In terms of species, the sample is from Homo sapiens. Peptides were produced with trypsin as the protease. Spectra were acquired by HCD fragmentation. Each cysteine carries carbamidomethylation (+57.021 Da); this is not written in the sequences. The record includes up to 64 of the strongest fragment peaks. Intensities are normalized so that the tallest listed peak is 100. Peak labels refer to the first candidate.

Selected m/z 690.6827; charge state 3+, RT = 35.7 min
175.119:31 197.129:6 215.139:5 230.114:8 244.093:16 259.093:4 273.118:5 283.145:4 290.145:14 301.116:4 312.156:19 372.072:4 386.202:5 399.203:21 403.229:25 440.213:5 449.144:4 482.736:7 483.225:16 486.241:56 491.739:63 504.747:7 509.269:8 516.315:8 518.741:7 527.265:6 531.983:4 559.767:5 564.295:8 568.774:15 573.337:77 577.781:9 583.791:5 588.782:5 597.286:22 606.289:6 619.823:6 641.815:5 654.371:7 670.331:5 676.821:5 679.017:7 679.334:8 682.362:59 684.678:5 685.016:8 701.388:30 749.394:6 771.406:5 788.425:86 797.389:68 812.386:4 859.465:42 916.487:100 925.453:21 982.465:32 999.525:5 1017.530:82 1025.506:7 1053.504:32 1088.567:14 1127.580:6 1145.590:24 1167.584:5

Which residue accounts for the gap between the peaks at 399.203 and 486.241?
A gap of 87.038 fits serine (S), residue mass 87.032.

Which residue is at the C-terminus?
R, that is, arginine.

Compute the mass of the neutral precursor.
Taking the proton mass 1.00728 off the m/z and then multiplying by 3 gives 2069.026 Da.

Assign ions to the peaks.
175.12 = y1, 197.13 = int. PV, 230.11 = int. GAT, 244.09 = int. DQ, 273.12 = y2-17, 283.15 = b5-18^2, 290.15 = y2, 301.12 = int. DQG, 312.16 = int. PVD, 386.20 = y3-17, 399.20 = b3, 403.23 = y3, 440.21 = int. PVDQ, 482.74 = b9-18^2, 483.23 = b9-17^2, 486.24 = b4, 491.74 = b9^2, 509.27 = y10^2, 516.32 = y4, 518.74 = b10-17^2, 564.30 = y12-18^2, 568.77 = b11-18^2, 573.34 = y5, 577.78 = b11^2, 597.29 = b12-18^2, 606.29 = b12^2, 641.82 = b13^2, 654.37 = a6, 676.82 = b14-17^2, 682.36 = b6, 684.68 = precursor-18^3, 685.02 = precursor-18^3 iso1, 701.39 = y6, 771.41 = y7-17, 788.43 = y7, 797.39 = b7, 859.47 = y8, 916.49 = y9, 925.45 = b8, 982.47 = b9, 999.53 = y10-18, 1017.53 = y10, 1025.51 = a10, 1053.50 = b10, 1088.57 = y11, 1127.58 = y12-18, 1145.59 = y12

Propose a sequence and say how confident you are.
#1 RNQSPVDQGATGASQGLLDR [secure, 99%]

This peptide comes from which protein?
Syndecan-1 (SDC1, P18827), residues 230 to 249.

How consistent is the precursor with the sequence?
By calculation the m/z is 690.6823, which means an error of +0.6 ppm.

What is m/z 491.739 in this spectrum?
Ion: b9^2. m/z: 491.739. Corresponds to the first 9 residues (RNQSPVDQG), charge 2+.

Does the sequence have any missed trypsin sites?
1 (after R1).